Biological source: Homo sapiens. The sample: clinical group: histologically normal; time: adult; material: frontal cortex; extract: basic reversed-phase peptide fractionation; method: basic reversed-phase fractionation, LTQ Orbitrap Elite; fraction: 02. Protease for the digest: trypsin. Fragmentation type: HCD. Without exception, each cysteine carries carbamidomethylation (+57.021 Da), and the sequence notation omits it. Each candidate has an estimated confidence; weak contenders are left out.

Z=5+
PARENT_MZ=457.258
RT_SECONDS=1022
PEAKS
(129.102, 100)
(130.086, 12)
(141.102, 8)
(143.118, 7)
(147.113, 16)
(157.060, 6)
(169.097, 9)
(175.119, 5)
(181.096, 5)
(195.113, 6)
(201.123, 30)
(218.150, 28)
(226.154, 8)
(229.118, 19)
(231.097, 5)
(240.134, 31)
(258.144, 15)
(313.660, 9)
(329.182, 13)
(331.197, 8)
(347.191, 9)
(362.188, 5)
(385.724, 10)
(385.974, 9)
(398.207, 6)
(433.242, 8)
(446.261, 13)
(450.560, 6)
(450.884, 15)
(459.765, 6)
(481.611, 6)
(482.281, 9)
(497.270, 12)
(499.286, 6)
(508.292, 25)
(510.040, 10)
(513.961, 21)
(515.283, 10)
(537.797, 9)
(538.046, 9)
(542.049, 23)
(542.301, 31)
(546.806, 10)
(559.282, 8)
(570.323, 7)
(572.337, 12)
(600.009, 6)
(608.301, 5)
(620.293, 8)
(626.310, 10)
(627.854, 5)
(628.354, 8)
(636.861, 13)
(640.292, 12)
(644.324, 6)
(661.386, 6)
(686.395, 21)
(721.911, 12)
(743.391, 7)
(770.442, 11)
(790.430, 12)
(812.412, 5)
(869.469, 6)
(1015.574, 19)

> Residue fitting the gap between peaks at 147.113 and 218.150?
The peaks are 71.037 apart, matching alanine (A) with residue mass 71.037.

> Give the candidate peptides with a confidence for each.
#1 VEEKKEPAVEKPKESKVEAK, 0.99

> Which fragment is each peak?
y1	147.113
y2	218.150
y3	347.191
y4	446.261
y6	661.386
y6++	331.197
y7	790.430
y8++	459.765
y9	1015.574
y9++	508.292
y10++	572.337
y11++	636.861
y12++	686.395
y13++	721.911
y13+++	481.611
y14++	770.442
y14+++	513.961
b2	229.118
b6	743.391
y1-H2O	129.102
y1-NH3	130.086
y3-H2O	329.182
y9-H2O++	499.286
y11-H2O++	627.854
y11-NH3++	628.354
b9-NH3++	497.270
a2	201.123
int PA-CO	141.102
int PA	169.097
int KP	226.154
int EK-H2O	240.134
int EK	258.144
int EEKK	515.283
int PKESK	570.323

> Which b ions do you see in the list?
b2 and b6.

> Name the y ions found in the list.
y1, y2, y3, y4, y6, y7, y8, y9, y10, y11, y12, y13 and y14.